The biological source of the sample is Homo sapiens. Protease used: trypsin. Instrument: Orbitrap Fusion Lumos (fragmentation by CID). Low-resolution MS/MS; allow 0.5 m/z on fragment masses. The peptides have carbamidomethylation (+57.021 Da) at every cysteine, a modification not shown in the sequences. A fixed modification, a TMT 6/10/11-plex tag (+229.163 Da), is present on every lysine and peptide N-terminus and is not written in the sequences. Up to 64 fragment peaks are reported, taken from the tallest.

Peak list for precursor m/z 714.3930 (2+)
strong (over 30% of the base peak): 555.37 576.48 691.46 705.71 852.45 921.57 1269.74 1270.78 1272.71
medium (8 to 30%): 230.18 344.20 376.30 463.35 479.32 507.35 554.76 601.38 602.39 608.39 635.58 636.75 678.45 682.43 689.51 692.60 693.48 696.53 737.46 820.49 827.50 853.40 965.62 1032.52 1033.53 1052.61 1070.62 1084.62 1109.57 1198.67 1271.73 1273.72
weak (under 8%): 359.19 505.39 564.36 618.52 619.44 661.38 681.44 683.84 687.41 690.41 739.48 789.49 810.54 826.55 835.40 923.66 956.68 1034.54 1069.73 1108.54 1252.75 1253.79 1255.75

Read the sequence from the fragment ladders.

From precursor m/z 714.3930 and charge 2+, the neutral mass comes to 1426.771 Da.

y ladder as read from the C-terminus, with water plus a proton (19.018) as the base:
y1 376.30: +357.28 = K(+229.16)
y2 463.35: +87.05 = S
y3 576.48: +113.13 = L/I
y4 691.46: +114.98 = D
y5 820.49: +129.03 = E
y6 921.57: +101.08 = T
y7 1084.62: +163.05 = Y
Spacing between the final y ion and MH+: 343.16 = N with the terminal +229.16

b series (read from the N-terminus; start 1.007, a proton):
b1 344.20: +343.19 = N with the terminal +229.16
b2 507.35: +163.15 = Y
b3 608.39: +101.04 = T
b4 737.46: +129.07 = E
b5 852.45: +114.99 = D
b6 965.62: +113.17 = L/I
b7 1052.61: +86.99 = S
Delta (MH+ - H2O - last b): 357.16 = K(+229.16)

It matches NYTEDLSK, which is 1426.771 Da by calculation. The masses do not tell L from I, so that choice is not read from the ladders.

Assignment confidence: 99%
Peaks accounted for:
ion	m/z
b1	344.20
y1	376.30
y2	463.35
a2	479.32
b2	507.35
y3	576.48
b3	608.39
y4	691.46
precursor-H2O(2+)	705.71
b4	737.46
y5	820.49
b5-NH3	835.40
b5	852.45
b5 M+1	853.40
y6	921.57
b6	965.62
b7	1052.61
y7	1084.62